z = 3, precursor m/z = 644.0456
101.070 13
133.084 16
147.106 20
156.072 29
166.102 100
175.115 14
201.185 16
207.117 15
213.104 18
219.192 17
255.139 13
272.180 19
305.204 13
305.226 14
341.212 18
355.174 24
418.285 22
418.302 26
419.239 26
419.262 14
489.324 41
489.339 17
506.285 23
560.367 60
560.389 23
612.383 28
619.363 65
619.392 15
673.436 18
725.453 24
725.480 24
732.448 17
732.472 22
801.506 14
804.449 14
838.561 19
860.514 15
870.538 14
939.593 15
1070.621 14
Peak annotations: y_5 = 612.383, y_6 = 725.480, y_7 = 838.561, y_8 = 939.593, y_9 = 1070.621, b_1 = 419.262, b_2 = 506.285, b_3 = 619.363, b_4 = 732.448, b_5 = 860.514, Imm-Q = 101.070
Sequence: [iTRAQ8plex]-NSLIQMTILNLLPR
Estimated confidence: strong
Modified residues: an iTRAQ 8-plex tag on the N-terminus; Formula: C79[13C]7H152N23[15N]O23S; Calculated monoisotopic mass: 1929.1388 Da; Matched intensity: 27%; Bonds covered: 9 of 13; Protein match: Serine/threonine-protein kinase mTOR (MTOR, A0ABI8AKT5); Species: Felis catus; Observed mass: 1929.115 Da

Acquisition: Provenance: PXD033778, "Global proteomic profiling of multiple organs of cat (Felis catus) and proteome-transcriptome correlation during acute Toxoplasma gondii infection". Organism(s): Felis catus. The sample: time: 7 days post-infection. The proteins were cleaved with trypsin. Recorded on TripleTOF 5600.